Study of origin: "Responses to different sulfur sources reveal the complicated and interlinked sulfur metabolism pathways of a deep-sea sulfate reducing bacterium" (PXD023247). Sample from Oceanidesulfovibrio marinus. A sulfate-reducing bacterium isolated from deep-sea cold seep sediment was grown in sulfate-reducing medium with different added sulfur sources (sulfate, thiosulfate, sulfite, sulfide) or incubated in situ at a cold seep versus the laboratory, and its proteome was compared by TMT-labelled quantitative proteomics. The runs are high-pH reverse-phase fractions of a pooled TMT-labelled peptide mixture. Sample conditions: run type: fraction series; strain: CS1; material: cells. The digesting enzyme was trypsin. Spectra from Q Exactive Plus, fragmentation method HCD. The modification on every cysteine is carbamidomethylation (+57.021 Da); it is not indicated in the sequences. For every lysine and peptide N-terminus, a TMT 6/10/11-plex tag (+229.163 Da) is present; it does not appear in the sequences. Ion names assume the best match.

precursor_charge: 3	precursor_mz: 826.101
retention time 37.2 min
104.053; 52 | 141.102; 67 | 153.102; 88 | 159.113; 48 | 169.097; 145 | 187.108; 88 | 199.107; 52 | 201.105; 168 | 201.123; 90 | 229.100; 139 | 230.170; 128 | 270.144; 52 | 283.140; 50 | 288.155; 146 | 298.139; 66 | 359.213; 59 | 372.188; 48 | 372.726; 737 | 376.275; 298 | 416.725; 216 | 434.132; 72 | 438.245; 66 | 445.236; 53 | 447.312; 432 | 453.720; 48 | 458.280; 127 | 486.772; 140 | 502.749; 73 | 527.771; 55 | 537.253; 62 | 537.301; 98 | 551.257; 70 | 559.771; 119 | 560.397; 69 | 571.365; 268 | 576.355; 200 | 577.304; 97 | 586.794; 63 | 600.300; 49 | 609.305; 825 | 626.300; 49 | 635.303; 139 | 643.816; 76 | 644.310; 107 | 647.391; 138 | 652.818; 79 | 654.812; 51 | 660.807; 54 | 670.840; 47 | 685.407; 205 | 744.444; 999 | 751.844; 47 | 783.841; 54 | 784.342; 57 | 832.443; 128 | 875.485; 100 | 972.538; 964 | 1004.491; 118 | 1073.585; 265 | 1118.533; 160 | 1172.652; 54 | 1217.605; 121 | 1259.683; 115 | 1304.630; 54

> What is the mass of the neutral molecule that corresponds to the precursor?
2475.281 Da; that is (m/z − 1.00728) times 3.

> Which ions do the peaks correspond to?
y1 +K (376.275), y2 +A (447.312), y3 +E (576.355), y4 +A (647.391), y5 +P (744.444), y5++ (372.726), y6 +M (875.485), y6++ (438.245), y7 +P (972.538), y7++ (486.772), y8 +T (1073.585), y8++ (537.301), y9 +V (1172.652), y10 +S (1259.683), b1 +E (359.213), b2 +V (458.280), b3 +L (571.365), b4 +N (685.407), b5 +M[+15.9949] (832.443), b7 +GD (1004.491), b8 +N (1118.533), b9 +V (1217.605), b10 +S (1304.630), int(PA-CO) (141.102), int(VS-CO) (159.113), int(PA) (169.097), int(VS) (187.108), int(TP) (199.107), int(PM-CO) (201.105), int(VT) (201.123), int(PM) (229.100), int(SVT-H2O) (270.144), int(SVT) (288.155), int(PAE) (298.139), int(NM[+15.9949]GD) (434.132), imm. M (104.053), cleaved tag (230.170)

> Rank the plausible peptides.
EVLNM[+15.9949]GDNVSVTPMPAEAK
Certainty: 99%
Close rivals: none found

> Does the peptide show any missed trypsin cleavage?
None.